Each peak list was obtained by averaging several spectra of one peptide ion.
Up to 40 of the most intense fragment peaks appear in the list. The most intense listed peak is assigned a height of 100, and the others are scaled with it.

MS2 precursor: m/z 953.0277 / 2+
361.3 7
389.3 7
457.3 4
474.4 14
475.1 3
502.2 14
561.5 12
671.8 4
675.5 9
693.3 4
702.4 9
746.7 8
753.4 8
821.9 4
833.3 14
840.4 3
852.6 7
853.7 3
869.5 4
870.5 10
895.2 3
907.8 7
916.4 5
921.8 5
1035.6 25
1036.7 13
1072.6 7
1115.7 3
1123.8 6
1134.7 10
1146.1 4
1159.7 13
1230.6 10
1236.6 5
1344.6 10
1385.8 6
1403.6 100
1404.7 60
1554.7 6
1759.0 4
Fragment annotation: 561.5 [y5]; 675.5 [y6 +N]; 833.3 [y8 +SA]; 1035.6 [y10 +TT]; 1134.7 [y11 +V]; 1403.6 [y14 +PAT]; 702.4 [y14++]; 389.3 [b4]; 502.2 [b5 +L]; 870.5 [b9]; 1072.6 [b11 +TT]; 1159.7 [b12 +S]; 1230.6 [b13 +A]; 1344.6 [b14 +N]; 1554.7 [b16 +PL]; 1759.0 [b18 +GF]; 916.4 [y9-H2O]; 1385.8 [y14-H2O]; 753.4 [b8-H2O]; 852.6 [b9-H2O]; 361.3 [a4]; 474.4 [a5]; 853.7 [b9-H2O iso1]; 1036.7 [y10 iso1]; 1404.7 [y14 iso1]
Best hit: GFLALPATVTTSANPLGFK
Match confidence: almost certain, 99%
Mods: none
Formula: C89H141N21O25
Backbone bonds with an ion: 10 of 18
Residues the ladder does not order: G1-A4, P6-T8, P15-L16, G17-F18

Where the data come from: Sample from Schizosaccharomyces pombe. The method of fragmentation was CID. Fragment m/z values are accurate only to about 0.5.